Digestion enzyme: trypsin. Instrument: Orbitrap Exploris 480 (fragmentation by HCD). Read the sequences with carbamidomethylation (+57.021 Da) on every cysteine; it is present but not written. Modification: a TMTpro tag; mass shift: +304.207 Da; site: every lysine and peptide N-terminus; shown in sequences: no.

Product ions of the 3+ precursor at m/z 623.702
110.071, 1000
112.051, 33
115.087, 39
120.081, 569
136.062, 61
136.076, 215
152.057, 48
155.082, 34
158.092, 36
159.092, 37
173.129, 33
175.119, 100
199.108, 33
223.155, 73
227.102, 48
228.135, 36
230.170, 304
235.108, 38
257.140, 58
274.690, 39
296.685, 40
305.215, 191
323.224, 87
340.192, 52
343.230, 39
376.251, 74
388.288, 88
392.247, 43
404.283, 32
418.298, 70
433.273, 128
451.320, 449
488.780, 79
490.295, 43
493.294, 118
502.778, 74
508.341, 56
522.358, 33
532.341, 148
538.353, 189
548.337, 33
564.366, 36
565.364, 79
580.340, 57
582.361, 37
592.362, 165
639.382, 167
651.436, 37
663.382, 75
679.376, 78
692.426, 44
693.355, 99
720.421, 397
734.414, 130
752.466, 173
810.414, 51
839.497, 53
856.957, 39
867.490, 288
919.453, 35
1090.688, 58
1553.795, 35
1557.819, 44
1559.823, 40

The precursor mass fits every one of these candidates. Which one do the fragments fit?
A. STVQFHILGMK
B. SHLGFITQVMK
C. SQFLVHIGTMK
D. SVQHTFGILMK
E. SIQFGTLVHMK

A fits best.

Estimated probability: 0.99
Fragment assignments: 110.071 imm. H; 120.081 imm. F; 228.135 int. VQ; 305.215 tag ion; 392.247 b1; 451.320 y1; 493.294 b2; 502.778 b6++; 564.366 a3; 582.361 y2; 592.362 b3; 639.382 y3; 692.426 a4; 720.421 b4; 752.466 y4; 839.497 a5; 867.490 b5